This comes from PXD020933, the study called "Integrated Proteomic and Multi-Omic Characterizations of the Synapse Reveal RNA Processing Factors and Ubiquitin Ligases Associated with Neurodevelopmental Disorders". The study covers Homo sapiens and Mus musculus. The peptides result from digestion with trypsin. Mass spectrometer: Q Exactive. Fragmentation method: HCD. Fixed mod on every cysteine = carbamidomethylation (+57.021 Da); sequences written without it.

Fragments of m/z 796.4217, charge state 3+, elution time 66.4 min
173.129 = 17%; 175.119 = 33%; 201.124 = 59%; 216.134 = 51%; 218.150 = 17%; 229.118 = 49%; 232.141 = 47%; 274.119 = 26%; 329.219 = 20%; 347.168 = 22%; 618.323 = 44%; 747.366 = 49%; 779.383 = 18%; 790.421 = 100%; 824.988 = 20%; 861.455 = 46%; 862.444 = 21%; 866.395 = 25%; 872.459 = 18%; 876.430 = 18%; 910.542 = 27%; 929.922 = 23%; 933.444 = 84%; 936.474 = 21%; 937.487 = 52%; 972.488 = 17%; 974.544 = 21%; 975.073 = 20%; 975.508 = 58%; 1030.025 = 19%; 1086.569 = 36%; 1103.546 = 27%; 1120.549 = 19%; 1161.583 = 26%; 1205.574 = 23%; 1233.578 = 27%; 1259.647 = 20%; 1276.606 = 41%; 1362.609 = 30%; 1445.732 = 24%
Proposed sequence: SKLDAEVAKWDDSGNDIIVLAK
Probability correct: 0.90
Modifications: none
Molecular formula: C105H171N27O36
Calculated mass: 2386.2380 Da
Error: +2.2 ppm
Backbone bonds with an ion: 7 of 21
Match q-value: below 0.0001
Neutral mass: 2386.243 Da
Labelled peaks: y2-NH3 = 201.124, b2 = 216.134, y2 = 218.150, b3 = 329.219, prec-H2O+++ = 790.421, b16++ = 866.395, y16++ = 872.459, y19++ = 1030.025, y20++ = 1086.569, y12 = 1259.647, y13 = 1445.732
Apparently also in the isolation window: WMDWNAPQVQYR [z=2] - y1 = 175.119, y7 = 861.455, y8 = 975.508, y9 = 1161.583, y10 = 1276.606